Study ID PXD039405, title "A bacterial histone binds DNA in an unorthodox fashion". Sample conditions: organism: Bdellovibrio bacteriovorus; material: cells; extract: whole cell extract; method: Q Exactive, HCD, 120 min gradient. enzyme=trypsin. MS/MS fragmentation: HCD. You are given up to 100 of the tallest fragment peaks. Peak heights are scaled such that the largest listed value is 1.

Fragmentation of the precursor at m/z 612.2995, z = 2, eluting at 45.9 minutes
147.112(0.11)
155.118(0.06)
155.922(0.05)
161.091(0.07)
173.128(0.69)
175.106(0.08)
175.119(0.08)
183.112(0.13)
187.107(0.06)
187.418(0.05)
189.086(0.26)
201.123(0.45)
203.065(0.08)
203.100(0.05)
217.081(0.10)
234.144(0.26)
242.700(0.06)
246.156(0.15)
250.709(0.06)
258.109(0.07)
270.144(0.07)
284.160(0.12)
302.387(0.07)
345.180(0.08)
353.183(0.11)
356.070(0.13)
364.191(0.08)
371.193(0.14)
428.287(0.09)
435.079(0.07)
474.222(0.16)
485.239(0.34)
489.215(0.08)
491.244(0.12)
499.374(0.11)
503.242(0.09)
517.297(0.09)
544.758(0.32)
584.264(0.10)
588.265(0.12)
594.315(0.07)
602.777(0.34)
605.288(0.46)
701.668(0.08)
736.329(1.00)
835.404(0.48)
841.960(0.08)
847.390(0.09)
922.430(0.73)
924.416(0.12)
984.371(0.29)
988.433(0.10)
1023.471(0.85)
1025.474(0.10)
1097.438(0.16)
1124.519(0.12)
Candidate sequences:
1. VTTSVMNQESK: 99%
PTMs: none; Theoretical neutral mass: 1222.5864 Da; Source protein: Adenylate/guanylate cyclase domain-containing protein (B9G79_06105, A0A1Z3N6U3); Measured neutral mass: 1222.584 Da; Residues the ladder does not order: Q8-E9
Annotation:
- y6, 736.329
- y9, 1023.471
- y8, 922.430
- a2, 173.128
- y7, 835.404
- y5, 605.288
- b2, 201.123
- y2, 234.144
- internal TS, 189.086
- y4-NH3, 474.222
- b4-H2O, 371.193
- b2-H2O, 183.112
- y5-NH3, 588.265
- y10, 1124.519
- y4, 491.244
- b3-H2O, 284.160
- y1, 147.112
- internal ES, 217.081
- y3-H2O, 345.180
- internal TT-CO, 175.106
- internal QE, 258.109
- internal TS-CO, 161.091
- internal SV, 187.107
- internal TT, 203.100